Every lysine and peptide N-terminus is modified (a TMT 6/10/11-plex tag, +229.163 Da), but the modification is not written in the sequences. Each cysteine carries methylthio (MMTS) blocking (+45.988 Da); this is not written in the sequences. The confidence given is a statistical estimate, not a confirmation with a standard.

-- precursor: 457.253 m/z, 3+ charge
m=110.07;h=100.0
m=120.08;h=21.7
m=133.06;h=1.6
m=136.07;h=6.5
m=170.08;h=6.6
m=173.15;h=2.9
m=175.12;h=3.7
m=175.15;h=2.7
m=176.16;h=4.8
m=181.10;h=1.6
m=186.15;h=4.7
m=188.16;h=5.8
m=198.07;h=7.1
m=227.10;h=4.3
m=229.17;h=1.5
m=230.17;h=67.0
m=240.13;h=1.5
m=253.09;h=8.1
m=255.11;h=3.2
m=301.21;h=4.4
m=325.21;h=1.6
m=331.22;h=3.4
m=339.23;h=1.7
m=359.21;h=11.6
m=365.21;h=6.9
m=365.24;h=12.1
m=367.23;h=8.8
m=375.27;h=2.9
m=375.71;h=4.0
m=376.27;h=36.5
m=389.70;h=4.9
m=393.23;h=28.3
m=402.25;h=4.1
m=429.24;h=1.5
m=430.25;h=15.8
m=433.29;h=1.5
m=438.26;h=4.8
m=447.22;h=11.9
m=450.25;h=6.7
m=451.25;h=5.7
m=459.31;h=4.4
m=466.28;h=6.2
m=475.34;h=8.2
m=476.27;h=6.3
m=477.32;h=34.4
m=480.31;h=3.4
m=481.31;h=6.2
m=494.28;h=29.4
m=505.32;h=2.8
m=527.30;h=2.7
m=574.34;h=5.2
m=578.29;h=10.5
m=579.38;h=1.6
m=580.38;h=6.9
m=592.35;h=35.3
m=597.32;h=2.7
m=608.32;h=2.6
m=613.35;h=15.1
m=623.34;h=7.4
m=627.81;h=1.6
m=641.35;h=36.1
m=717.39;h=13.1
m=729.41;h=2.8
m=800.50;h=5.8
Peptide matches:
1) YTFHDTK | 99%
PTMs: only the fixed ones
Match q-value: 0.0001
Precursor neutral mass: 1368.737 Da
Assigned peaks: H immonium = 110.07, F immonium = 120.08, Y immonium = 136.07, whole tag = 230.17, HD internal = 253.09, y4++ = 365.21, a1+ = 365.24, y1+ = 376.27, b4++ = 389.70, b1+ = 393.23, b5++ = 447.22, precursor-H2O+++ = 451.25, y2-H2O+ = 459.31, a2+ = 466.28, b2-H2O+ = 476.27, y2+ = 477.32, b2+ = 494.28, y3-H2O+ = 574.34, y3+ = 592.35, a3+ = 613.35, b3-H2O+ = 623.34, b3+ = 641.35, y4+ = 729.41

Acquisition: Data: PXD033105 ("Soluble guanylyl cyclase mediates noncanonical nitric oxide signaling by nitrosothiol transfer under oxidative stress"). Species listed for the study: Mus musculus and Rattus norvegicus. Protease used: trypsin. MS instrument: Q Exactive HF.